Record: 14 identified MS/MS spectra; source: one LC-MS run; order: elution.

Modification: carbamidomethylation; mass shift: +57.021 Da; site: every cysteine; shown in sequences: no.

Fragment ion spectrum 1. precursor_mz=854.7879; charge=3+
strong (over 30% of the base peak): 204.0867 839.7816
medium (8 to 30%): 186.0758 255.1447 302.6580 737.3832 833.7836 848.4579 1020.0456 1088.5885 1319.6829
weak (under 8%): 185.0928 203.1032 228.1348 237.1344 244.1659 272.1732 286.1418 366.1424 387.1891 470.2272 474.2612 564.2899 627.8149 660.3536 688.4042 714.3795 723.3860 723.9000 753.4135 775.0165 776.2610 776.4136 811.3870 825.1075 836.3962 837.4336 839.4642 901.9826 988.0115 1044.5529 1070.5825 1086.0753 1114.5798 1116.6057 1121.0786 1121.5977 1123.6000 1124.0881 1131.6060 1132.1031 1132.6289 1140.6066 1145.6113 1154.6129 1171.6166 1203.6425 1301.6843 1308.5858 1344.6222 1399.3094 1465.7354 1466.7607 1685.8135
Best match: TTTTTPRPATSTTRPTTTTITTPR via the M+1 peak - 90%
Monoisotopic mass: 2560.3457 Da; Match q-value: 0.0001; Stretches of unproven order: T4-R7, P8-S11, T12-R14, P15-T18, P23-R24
Peaks accounted for: 272.1732 -> y2, 474.2612 -> y4, 688.4042 -> y6, 1088.5885 -> y10, 723.9000 -> y13²⁺, 901.9826 -> y17²⁺, 753.4135 -> y21³⁺, 203.1032 -> b2, 737.3832 -> b14²⁺, 988.0115 -> b19²⁺, 1044.5529 -> b20²⁺, 1145.6113 -> b22²⁺, 255.1447 -> y2-NH3, 1070.5825 -> y10-H2O, 1020.0456 -> y19-NH3²⁺, 1121.0786 -> y21-NH3²⁺, 1171.6166 -> y22-NH3²⁺, 185.0928 -> b2-H2O, 286.1418 -> b3-H2O, 387.1891 -> b4-H2O, 1086.0753 -> b21-H2O²⁺, 848.4579 -> precursor-H2O³⁺

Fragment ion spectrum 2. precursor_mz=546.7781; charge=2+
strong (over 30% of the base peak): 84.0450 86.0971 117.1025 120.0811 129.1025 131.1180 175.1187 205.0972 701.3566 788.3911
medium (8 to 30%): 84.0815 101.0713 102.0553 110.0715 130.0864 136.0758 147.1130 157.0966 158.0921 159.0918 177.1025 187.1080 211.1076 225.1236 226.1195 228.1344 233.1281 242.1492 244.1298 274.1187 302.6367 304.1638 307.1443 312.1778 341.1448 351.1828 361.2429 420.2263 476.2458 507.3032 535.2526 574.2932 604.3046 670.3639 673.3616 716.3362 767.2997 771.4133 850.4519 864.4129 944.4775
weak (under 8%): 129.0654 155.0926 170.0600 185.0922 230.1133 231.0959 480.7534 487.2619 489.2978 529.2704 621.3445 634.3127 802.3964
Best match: FGVSPQTAER via the M+1 peak - 99%
Monoisotopic mass: 1090.5407 Da; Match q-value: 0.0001; Stretches of unproven order: T7-A8
Peaks accounted for: 175.1187 -> y1, 476.2458 -> y4, 604.3046 -> y5, 701.3566 -> y6, 351.1828 -> y6²⁺, 944.4775 -> y9, 205.0972 -> b2, 304.1638 -> b3, 788.3911 -> b8, 158.0921 -> y1-NH3, 177.1025 -> a2, 226.1195 -> internal GVS-H2O, 244.1298 -> internal GVS, 84.0450 -> immonium E-H2O, 101.0713 -> immonium Q, 102.0553 -> immonium E, 120.0811 -> immonium F

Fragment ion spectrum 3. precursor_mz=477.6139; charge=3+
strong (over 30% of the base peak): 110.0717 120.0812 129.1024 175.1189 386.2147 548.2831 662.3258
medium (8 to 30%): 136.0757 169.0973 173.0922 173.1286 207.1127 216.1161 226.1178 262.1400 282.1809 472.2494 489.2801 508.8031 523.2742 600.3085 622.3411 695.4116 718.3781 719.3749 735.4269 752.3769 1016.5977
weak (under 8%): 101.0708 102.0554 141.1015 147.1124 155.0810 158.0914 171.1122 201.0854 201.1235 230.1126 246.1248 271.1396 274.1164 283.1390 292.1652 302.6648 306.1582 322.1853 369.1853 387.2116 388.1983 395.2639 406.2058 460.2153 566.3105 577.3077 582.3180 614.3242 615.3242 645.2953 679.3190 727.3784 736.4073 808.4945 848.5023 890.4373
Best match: LGDKPAILVHPNR via the M+1 peak - 99%
Monoisotopic mass: 1428.8201 Da; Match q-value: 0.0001; Stretches of unproven order: L1-G2, D3-K4, P5-A6, P11-N12
Peaks accounted for: 175.1189 -> y1, 386.2147 -> y3, 523.2742 -> y4, 262.1400 -> y4²⁺, 622.3411 -> y5, 735.4269 -> y6, 848.5023 -> y7, 1016.5977 -> y9, 508.8031 -> y9²⁺, 171.1122 -> b2, 582.3180 -> b6, 695.4116 -> b7, 808.4945 -> b8, 158.0914 -> y1-NH3, 369.1853 -> y3-NH3, 282.1809 -> internal PAI, 395.2639 -> internal PAIL, 110.0717 -> immonium H

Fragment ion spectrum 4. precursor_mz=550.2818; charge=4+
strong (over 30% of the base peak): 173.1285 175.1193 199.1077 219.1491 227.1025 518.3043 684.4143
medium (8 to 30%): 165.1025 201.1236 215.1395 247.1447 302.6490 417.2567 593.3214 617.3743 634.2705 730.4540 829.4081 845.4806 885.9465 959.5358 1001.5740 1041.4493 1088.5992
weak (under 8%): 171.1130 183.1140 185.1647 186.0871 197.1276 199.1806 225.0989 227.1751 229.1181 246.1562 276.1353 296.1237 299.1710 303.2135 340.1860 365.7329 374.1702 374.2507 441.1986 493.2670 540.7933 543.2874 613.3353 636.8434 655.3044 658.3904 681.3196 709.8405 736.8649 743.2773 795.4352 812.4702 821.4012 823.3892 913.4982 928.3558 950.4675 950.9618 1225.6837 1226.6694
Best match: TVPELGQCSHSGVDLVTNKR via the M+1 peak - 99%
Monoisotopic mass: 2196.0957 Da; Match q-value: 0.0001; Stretches of unproven order: T1-V2, G6-Q7, C8-S9, G12-V13
Peaks accounted for: 175.1193 -> y1, 303.2135 -> y2, 417.2567 -> y3, 518.3043 -> y4, 617.3743 -> y5, 730.4540 -> y6, 365.7329 -> y6²⁺, 845.4806 -> y7, 1001.5740 -> y9, 1088.5992 -> y10, 1225.6837 -> y11, 613.3353 -> y11²⁺, 736.8649 -> y13²⁺, 829.4081 -> y15²⁺, 885.9465 -> y16²⁺, 950.4675 -> y17²⁺, 201.1236 -> b2, 183.1140 -> b2-H2O, 173.1285 -> a2, 171.1130 -> internal LG, 186.0871 -> internal GQ, 197.1276 -> internal VP, 199.1077 -> internal PE-CO, 225.0989 -> internal SH, 227.1025 -> internal PE, 229.1181 -> internal DL, 299.1710 -> internal LGQ, 340.1860 -> internal PEL, 950.9618 -> y17²⁺ iso1

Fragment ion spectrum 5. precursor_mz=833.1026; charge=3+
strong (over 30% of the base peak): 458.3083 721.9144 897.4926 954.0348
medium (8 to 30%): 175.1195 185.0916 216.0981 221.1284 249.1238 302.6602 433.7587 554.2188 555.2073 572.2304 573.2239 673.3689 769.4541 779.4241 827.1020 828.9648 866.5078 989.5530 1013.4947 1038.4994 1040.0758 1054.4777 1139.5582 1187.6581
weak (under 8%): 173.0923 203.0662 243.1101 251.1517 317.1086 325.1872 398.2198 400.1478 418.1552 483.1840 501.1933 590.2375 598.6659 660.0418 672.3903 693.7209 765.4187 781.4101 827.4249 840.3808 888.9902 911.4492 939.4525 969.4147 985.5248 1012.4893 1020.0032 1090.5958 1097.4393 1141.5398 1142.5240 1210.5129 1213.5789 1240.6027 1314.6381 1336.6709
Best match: SDNTTAIHVDVRPSHPPVDVAIR via the M+1 peak - 99%
Monoisotopic mass: 2495.2881 Da; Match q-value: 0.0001; Stretches of unproven order: S1-D2, V11-R12, S14-H15, P17-D19, V20-I22
Peaks accounted for: 175.1195 -> y1, 458.3083 -> y4, 769.4541 -> y7, 866.5078 -> y8, 433.7587 -> y8²⁺, 1090.5958 -> y10, 1187.6581 -> y11, 721.9144 -> y13²⁺, 779.4241 -> y14²⁺, 828.9648 -> y15²⁺, 897.4926 -> y16²⁺, 954.0348 -> y17²⁺, 989.5530 -> y18²⁺, 1040.0758 -> y19²⁺, 765.4187 -> y21³⁺, 203.0662 -> b2, 317.1086 -> b3, 418.1552 -> b4, 590.2375 -> b6, 840.3808 -> b8, 939.4525 -> b9, 1054.4777 -> b10, 1020.0032 -> b19²⁺, 400.1478 -> b4-H2O, 501.1933 -> b5-H2O, 572.2304 -> b6-H2O, 827.1020 -> precursor-NH3³⁺, 173.0923 -> internal TA, 185.0916 -> internal PS, 216.0981 -> internal NT, 251.1517 -> internal IH

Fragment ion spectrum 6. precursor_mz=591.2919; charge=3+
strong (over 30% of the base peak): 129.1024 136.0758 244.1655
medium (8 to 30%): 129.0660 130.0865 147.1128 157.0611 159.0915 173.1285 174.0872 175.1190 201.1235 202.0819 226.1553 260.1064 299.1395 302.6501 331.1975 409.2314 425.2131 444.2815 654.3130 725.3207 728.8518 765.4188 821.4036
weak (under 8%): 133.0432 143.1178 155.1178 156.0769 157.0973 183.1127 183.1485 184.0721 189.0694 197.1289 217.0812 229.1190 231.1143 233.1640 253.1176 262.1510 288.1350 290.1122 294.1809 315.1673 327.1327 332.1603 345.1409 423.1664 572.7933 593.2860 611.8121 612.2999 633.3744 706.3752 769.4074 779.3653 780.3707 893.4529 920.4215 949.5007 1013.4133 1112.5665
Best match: NSISEQYKDFDLSPK via the M+1 peak - 99%
Monoisotopic mass: 1769.8472 Da; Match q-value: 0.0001; Stretches of unproven order: N1-S2, S4-Q6, F10-D11
Peaks accounted for: 147.1128 -> y1, 244.1655 -> y2, 331.1975 -> y3, 444.2815 -> y4, 706.3752 -> y6, 821.4036 -> y7, 949.5007 -> y8, 1112.5665 -> y9, 728.8518 -> y12²⁺, 202.0819 -> b2, 315.1673 -> b3, 129.1024 -> y1-H2O, 130.0865 -> y1-NH3, 226.1553 -> y2-H2O, 157.0973 -> y3-H2O²⁺, 611.8121 -> y10-H2O²⁺, 612.2999 -> y10-NH3²⁺, 184.0721 -> b2-H2O, 174.0872 -> a2, 173.1285 -> internal SI-CO, 183.1127 -> internal SI-H2O, 201.1235 -> internal SI, 217.0812 -> internal SE, 229.1190 -> internal DL, 327.1327 -> internal SEQ-H2O, 345.1409 -> internal SEQ, 136.0758 -> immonium Y

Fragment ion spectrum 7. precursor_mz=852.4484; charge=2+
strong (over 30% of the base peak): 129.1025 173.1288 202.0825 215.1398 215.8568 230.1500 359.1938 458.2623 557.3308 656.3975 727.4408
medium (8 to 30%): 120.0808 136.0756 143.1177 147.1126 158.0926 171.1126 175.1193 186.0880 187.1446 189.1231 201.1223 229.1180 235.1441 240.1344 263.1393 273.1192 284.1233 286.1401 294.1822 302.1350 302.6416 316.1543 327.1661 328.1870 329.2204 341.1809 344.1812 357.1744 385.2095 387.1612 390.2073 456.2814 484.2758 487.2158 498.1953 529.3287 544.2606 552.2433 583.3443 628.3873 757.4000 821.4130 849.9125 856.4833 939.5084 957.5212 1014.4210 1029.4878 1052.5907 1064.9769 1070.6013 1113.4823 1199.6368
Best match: TKEVVVAETLENSNAV via the M+1 peak - 99%
Monoisotopic mass: 1701.8785 Da; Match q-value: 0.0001; Stretches of unproven order: T1-K2, N12-N14, A15-V16
Peaks accounted for: 189.1231 -> y2, 230.1500 -> b2, 359.1938 -> b3, 458.2623 -> b4, 557.3308 -> b5, 656.3975 -> b6, 727.4408 -> b7, 856.4833 -> b8, 957.5212 -> b9, 1070.6013 -> b10, 1199.6368 -> b11, 171.1126 -> y2-H2O, 286.1401 -> y3-NH3, 487.2158 -> y5-NH3, 1029.4878 -> y10-H2O, 341.1809 -> b3-H2O, 939.5084 -> b9-H2O, 1052.5907 -> b10-H2O, 273.1192 -> internal SNA, 284.1233 -> internal AET-H2O, 302.1350 -> internal AET, 328.1870 -> internal EVV, 344.1812 -> internal ETL, 357.1744 -> internal LEN, 387.1612 -> internal NSNA, 456.2814 -> internal KEVV

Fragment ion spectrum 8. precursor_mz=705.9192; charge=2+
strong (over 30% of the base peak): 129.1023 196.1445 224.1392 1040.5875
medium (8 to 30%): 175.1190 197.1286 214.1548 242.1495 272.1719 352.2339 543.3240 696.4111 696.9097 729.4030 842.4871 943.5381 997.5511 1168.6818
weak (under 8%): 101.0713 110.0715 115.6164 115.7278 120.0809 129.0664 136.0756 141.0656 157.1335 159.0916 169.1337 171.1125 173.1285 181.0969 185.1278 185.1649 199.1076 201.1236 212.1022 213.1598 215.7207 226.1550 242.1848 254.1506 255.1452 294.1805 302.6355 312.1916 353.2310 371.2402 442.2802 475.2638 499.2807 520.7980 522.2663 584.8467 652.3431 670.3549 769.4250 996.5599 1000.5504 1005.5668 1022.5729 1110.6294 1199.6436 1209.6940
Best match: QLKPTLWTAVPR via the M+1 peak - 99%
Monoisotopic mass: 1408.8191 Da; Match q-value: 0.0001; Stretches of unproven order: Q1-L2
Peaks accounted for: 175.1190 -> y1, 272.1719 -> y2, 371.2402 -> y3, 442.2802 -> y4, 543.3240 -> y5, 729.4030 -> y6, 842.4871 -> y7, 943.5381 -> y8, 1040.5875 -> y9, 520.7980 -> y9²⁺, 1168.6818 -> y10, 584.8467 -> y10²⁺, 242.1495 -> b2, 255.1452 -> y2-NH3, 353.2310 -> y3-H2O, 224.1392 -> b2-H2O, 352.2339 -> b3-H2O, 1022.5729 -> b9-NH3, 101.0713 -> a1, 214.1548 -> a2, 696.4111 -> precursor-H2O²⁺, 696.9097 -> precursor-NH3²⁺, 169.1337 -> internal VP-CO, 171.1125 -> internal AV, 181.0969 -> internal PT-H2O, 197.1286 -> internal VP, 199.1076 -> internal PT, 226.1550 -> internal KP, 242.1848 -> internal LK, 294.1805 -> internal PTL-H2O, 312.1916 -> internal PTL, 670.3549 -> internal PTLWTA, 159.0916 -> immonium W

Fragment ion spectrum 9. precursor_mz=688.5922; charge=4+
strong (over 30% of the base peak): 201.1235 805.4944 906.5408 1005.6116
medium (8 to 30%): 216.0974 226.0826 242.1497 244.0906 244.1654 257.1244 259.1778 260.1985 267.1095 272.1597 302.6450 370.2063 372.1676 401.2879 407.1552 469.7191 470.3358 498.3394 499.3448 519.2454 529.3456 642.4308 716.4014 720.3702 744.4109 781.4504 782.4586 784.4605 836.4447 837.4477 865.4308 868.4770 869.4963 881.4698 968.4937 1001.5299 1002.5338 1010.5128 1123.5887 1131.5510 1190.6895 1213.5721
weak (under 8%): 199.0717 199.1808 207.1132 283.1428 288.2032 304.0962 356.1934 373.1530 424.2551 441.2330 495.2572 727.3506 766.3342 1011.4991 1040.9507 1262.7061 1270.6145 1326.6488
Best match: TVAYHEAGHATVGWFLEHCNPLLK via the M+1 peak - 90%
Monoisotopic mass: 2749.3435 Da; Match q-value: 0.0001; Stretches of unproven order: T1-V2, Y4-A10, T11-F15, C19-N20, P21-L22, L23-K24
Peaks accounted for: 260.1985 -> y2, 470.3358 -> y4, 744.4109 -> y6, 881.4698 -> y7, 441.2330 -> y7²⁺, 1010.5128 -> y8, 1123.5887 -> y9, 201.1235 -> b2, 272.1597 -> b3, 519.2454 -> b10²⁺, 720.3702 -> y11-NH3²⁺, 244.1654 -> a3

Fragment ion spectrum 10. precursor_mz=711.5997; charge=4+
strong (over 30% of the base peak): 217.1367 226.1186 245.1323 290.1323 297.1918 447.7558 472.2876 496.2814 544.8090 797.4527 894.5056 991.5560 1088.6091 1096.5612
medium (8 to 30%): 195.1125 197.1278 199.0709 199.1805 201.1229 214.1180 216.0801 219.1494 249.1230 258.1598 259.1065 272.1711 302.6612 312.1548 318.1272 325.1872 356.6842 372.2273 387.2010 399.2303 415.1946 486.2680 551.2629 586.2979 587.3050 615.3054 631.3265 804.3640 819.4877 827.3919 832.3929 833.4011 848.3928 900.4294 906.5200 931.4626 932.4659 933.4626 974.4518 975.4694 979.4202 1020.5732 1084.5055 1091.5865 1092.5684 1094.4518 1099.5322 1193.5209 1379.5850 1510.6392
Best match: LMMWVDMFDRDEGKPPPPIDVTPR via the M+1 peak - 90%
Monoisotopic mass: 2841.3652 Da; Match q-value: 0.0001; Stretches of unproven order: L1-M2, M3-K14, P18-D20, V21-T22, P23-R24
Peaks accounted for: 272.1711 -> y2, 472.2876 -> y4, 797.4527 -> y7, 399.2303 -> y7²⁺, 894.5056 -> y8, 447.7558 -> y8²⁺, 991.5560 -> y9, 496.2814 -> y9²⁺, 1088.6091 -> y10, 544.8090 -> y10²⁺, 245.1323 -> b2, 217.1367 -> a2, 195.1125 -> internal PP, 201.1229 -> internal VT, 290.1323 -> internal MW-CO, 318.1272 -> internal MW

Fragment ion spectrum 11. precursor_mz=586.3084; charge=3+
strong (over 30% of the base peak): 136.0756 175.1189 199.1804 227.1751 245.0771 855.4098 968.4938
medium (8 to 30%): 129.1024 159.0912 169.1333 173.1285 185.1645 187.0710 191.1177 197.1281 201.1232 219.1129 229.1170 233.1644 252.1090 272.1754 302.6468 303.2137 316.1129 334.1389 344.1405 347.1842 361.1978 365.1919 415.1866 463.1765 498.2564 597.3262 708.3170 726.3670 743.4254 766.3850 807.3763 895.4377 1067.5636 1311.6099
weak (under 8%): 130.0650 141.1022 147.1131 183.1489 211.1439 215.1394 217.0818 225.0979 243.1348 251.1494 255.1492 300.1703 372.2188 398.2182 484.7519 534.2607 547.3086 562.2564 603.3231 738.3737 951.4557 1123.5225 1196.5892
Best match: IIFADEVLEEVHWR via the M+1 peak - 99%
Monoisotopic mass: 1754.8992 Da; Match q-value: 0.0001; Stretches of unproven order: F3-E6
Peaks accounted for: 175.1189 -> y1, 361.1978 -> y2, 498.2564 -> y3, 597.3262 -> y4, 726.3670 -> y5, 855.4098 -> y6, 968.4938 -> y7, 484.7519 -> y7²⁺, 1067.5636 -> y8, 227.1751 -> b2, 199.1804 -> a2, 187.0710 -> internal AD, 191.1177 -> internal FA-CO, 201.1232 -> internal EV-CO, 215.1394 -> internal LE-CO, 217.0818 -> internal DE-CO, 219.1129 -> internal FA, 229.1170 -> internal EV, 243.1348 -> internal LE, 245.0771 -> internal DE, 316.1129 -> internal ADE, 334.1389 -> internal FAD, 159.0912 -> immonium W

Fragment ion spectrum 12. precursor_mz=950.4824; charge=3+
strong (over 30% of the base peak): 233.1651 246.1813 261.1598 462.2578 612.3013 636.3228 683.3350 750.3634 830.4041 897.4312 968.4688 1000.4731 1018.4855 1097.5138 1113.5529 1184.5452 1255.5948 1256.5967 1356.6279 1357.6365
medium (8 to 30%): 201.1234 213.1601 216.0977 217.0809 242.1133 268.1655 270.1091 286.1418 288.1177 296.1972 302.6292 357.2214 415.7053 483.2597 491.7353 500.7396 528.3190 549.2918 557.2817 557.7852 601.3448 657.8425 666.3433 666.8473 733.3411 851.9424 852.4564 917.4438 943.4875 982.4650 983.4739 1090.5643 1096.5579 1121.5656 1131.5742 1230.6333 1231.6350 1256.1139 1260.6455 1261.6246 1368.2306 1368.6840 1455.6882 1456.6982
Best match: FIPGLSQEAFSTIVTASEAFNSSSEVK via the M+3 peak - 99%
Monoisotopic mass: 2845.4022 Da; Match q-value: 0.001; Stretches of unproven order: F1-I2, G4-L5, S6-A9, S11-I13, T15-A16, S24-E25, V26-K27
Peaks accounted for: 246.1813 -> y2, 462.2578 -> y4, 549.2918 -> y5, 636.3228 -> y6, 750.3634 -> y7, 897.4312 -> y8, 968.4688 -> y9, 1097.5138 -> y10, 1184.5452 -> y11, 1356.6279 -> y13, 1455.6882 -> y14, 830.4041 -> y24³⁺, 261.1598 -> b2, 528.3190 -> b5, 943.4875 -> b9, 1090.5643 -> b10, 733.3411 -> y7-NH3, 233.1651 -> a2, 201.1234 -> internal LS, 213.1601 -> internal IV, 216.0977 -> internal SQ, 217.0809 -> internal SE, 268.1655 -> internal IPG, 270.1091 -> internal ASE-H2O, 288.1177 -> internal ASE, 483.2597 -> internal PGLSQ, 612.3013 -> internal PGLSQE, 1357.6365 -> y13 iso1, 1456.6982 -> y14 iso1

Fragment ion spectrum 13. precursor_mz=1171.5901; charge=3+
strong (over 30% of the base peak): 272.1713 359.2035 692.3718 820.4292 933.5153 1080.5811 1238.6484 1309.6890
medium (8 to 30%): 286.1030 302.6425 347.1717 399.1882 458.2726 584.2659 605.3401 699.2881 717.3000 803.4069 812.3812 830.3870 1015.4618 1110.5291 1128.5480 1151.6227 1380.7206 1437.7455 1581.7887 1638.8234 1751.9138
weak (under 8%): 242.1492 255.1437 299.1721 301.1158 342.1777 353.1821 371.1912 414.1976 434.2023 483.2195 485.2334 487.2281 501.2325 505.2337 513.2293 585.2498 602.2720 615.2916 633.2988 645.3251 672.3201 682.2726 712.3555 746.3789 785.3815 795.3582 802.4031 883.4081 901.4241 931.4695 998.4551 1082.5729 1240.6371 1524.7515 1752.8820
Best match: ESSINADIANITGGAFAQLGGSGAASAFLQSFVSPR via the M+1 peak - 98%
Monoisotopic mass: 3510.7379 Da; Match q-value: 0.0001; Stretches of unproven order: E1-A6, T12-Q18, G21-S22, P35-R36
Peaks accounted for: 272.1713 -> y2, 359.2035 -> y3, 458.2726 -> y4, 605.3401 -> y5, 692.3718 -> y6, 820.4292 -> y7, 933.5153 -> y8, 1080.5811 -> y9, 1151.6227 -> y10, 1238.6484 -> y11, 1309.6890 -> y12, 1380.7206 -> y13, 1437.7455 -> y14, 1581.7887 -> y16, 1638.8234 -> y17, 1751.9138 -> y18, 602.2720 -> b6, 717.3000 -> b7, 830.3870 -> b8, 901.4241 -> b9, 1015.4618 -> b10, 1128.5480 -> b11, 255.1437 -> y2-NH3, 342.1777 -> y3-NH3, 803.4069 -> y7-NH3, 931.4695 -> y19-H2O²⁺, 1240.6371 -> y26-NH3²⁺, 286.1030 -> b3-H2O, 399.1882 -> b4-H2O, 513.2293 -> b5-H2O, 584.2659 -> b6-H2O, 585.2498 -> b6-NH3, 699.2881 -> b7-H2O, 812.3812 -> b8-H2O, 883.4081 -> b9-H2O, 1110.5291 -> b11-H2O, 242.1492 -> internal QL, 299.1721 -> internal INA, 301.1158 -> internal NAD, 347.1717 -> internal FAQ, 371.1912 -> internal ADIA, 414.1976 -> internal INAD

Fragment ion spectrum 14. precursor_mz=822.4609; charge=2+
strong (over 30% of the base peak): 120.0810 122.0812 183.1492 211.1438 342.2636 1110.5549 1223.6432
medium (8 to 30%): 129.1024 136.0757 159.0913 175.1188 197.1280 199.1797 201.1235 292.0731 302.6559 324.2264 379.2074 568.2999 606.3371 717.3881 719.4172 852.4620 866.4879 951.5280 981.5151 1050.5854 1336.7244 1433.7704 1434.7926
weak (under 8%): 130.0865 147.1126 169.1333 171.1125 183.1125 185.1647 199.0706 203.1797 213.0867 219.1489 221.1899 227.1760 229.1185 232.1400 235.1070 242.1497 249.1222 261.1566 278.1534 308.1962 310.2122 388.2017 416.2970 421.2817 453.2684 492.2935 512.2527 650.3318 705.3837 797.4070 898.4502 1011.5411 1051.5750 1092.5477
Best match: PLPLLEDFINLFGR - 99%
Monoisotopic mass: 1642.9083 Da; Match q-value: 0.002; Stretches of unproven order: P1-L2
Peaks accounted for: 175.1188 -> y1, 232.1400 -> y2, 379.2074 -> y3, 492.2935 -> y4, 606.3371 -> y5, 719.4172 -> y6, 866.4879 -> y7, 981.5151 -> y8, 1110.5549 -> y9, 1223.6432 -> y10, 1336.7244 -> y11, 1433.7704 -> y12, 717.3881 -> y12²⁺, 211.1438 -> b2, 308.1962 -> b3, 421.2817 -> b4, 1092.5477 -> y9-H2O, 183.1492 -> a2, 199.1797 -> internal LL-CO, 227.1760 -> internal LL, 324.2264 -> internal LPL, 453.2684 -> internal PLLE, 568.2999 -> internal PLLED, 120.0810 -> immonium F

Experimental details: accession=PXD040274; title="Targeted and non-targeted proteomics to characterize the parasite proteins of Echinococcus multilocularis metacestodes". Origin (species): Echinococcus multilocularis. Vesicle tissue lysed in 8 M urea, reduced, alkylated, short SDS-PAGE, lane cut into five slices, in-gel trypsin digestion; nanoLC C18 40-min gradient on Q Exactive, data-dependent top-10 label-free acquisition. Experimental condition: material: metacestode vesicle tissue; method: nanoLC C18, Q Exactive, data-dependent label-free. Protein cleavage by trypsin. Precursors were fragmented using HCD.